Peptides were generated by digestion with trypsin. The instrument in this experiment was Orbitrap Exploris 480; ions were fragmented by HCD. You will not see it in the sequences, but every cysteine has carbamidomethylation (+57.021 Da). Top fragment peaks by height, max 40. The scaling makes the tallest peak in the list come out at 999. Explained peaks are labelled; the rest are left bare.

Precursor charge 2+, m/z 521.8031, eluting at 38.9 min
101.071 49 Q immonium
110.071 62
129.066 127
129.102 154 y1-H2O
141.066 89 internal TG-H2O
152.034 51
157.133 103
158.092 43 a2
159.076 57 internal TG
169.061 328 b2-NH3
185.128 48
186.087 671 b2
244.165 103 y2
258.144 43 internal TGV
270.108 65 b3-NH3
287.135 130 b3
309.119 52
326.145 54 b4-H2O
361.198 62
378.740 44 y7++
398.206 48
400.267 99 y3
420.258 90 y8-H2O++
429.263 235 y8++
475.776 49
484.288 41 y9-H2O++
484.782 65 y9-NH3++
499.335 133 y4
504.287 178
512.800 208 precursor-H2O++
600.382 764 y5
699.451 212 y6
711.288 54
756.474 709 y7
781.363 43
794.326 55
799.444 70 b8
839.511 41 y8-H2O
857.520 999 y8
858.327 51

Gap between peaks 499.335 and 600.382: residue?
The spacing comes out at 101.047. That corresponds to threonine (T), residue mass 101.048.

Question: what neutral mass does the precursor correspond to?
1041.592 Da; that is (m/z − 1.00728) times 2.

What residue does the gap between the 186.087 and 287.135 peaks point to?
Delta = 101.048; match: threonine (T) (residue mass 101.048).

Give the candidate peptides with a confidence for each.
GQTGVTVRPK - 0.99

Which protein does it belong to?
Electron transfer flavoprotein alpha-subunit (BT_1805, Q8A6S1, Bacteroides thetaiotaomicron), residues 268 to 277; the same sequence is also encoded elsewhere (other genes: 20).